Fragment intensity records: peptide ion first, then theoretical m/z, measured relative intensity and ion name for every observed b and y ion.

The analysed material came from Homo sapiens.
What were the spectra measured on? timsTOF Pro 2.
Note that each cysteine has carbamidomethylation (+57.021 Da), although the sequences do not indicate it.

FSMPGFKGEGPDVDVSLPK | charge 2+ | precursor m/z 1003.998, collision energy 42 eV
444.282	440 y4
543.350	406 y5
658.377	559 y6
667.291	999 b6
757.445	169 y7
981.450	203 b9
1212.611	372 y12
1250.551	169 b12
1340.706	372 y13
1641.848	390 y16
1650.747	169 b16

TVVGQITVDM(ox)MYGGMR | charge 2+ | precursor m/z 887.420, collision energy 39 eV
300.192	906 b3
306.159	178 y2
357.213	163 b4
363.181	232 y3
420.202	170 y4
485.272	186 b5
583.266	999 y5
598.356	697 b6
699.404	325 b7
714.306	550 y6
798.472	279 b8
861.342	163 y7
976.369	101 y8
1075.437	186 y9
1176.485	457 y10
1191.575	217 b11
1289.569	209 y11
1411.660	341 b13
1417.627	201 y12
1474.649	380 y13

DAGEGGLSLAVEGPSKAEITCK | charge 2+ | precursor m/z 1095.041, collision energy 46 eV
307.143	302 y2
408.191	302 y3
521.275	999 y4
600.262	174 b7
650.318	593 y5
687.294	349 b8
800.378	139 b9
871.416	743 b10
1090.556	325 y10
1099.527	523 b12
1156.548	569 b13
1219.599	279 y11
1318.667	116 y12
1389.704	128 y13

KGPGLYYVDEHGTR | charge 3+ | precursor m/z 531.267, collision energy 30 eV
276.167	356 y2
333.188	999 y3
357.662	247 y6 2+
407.196	528 y7 2+
453.282	138 b5
470.247	276 y4
488.728	144 y8 2+
570.259	235 y9 2+
599.290	488 y5
616.345	431 b6
626.801	57 y10 2+
630.306	649 b11 2+
655.312	637 y11 2+
703.839	362 y12 2+
714.317	344 y6
732.349	230 y13 2+
779.409	69 b7
813.385	586 y7
878.477	241 b8
976.448	528 y8
993.504	316 b9
1122.547	385 b10
1139.512	281 y9
1252.596	132 y10
1309.617	149 y11

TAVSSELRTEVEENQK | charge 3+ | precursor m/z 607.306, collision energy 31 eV
389.214	325 y3
446.225	403 b5
518.257	170 y4
623.325	248 y10 2+
647.299	565 y5
731.363	356 y12 2+
774.879	999 y13 2+
824.413	77 y14 2+
859.931	457 y15 2+

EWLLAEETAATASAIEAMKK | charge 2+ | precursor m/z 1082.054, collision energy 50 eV
429.213	999 b3
542.297	626 b4
613.334	440 b5
742.377	440 b6
790.449	356 y7
871.420	390 b7
948.518	423 y9
972.467	169 b8
1049.566	186 y10
1120.603	372 y11
1191.640	423 y12
1292.688	610 y13
1421.730	474 y14
1550.773	254 y15
1621.810	372 y16

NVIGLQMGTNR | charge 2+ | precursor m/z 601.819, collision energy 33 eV
214.119	18 b2
289.162	81 y2
327.203	329 b3
384.224	332 b4
390.210	123 y3
447.231	458 y4
497.308	58 b5
578.271	635 y5
625.367	89 b6
706.330	510 y6
756.407	16 b7
819.414	167 y7
876.436	999 y8
914.476	54 b9
989.520	711 y9

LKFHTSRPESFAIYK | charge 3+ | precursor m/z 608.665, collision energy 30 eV
242.186	102 b2
310.176	846 y2
389.255	622 b3
435.751	377 b7 2+
494.297	469 y4
526.314	275 b4
592.315	612 b10 2+
599.317	459 y10 2+
627.361	438 b5
649.841	795 y11 2+
665.849	489 b11 2+
701.367	703 b12 2+
718.370	816 y12 2+
757.909	428 b13 2+
791.904	479 y13 2+
855.952	632 y14 2+
857.440	999 y7
870.494	296 b7
1298.674	357 y11
1401.727	479 b12

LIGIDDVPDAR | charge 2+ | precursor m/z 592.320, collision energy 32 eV
458.236	544 y4
557.304	702 y5
672.331	396 y6
787.358	99 y7
957.464	999 y9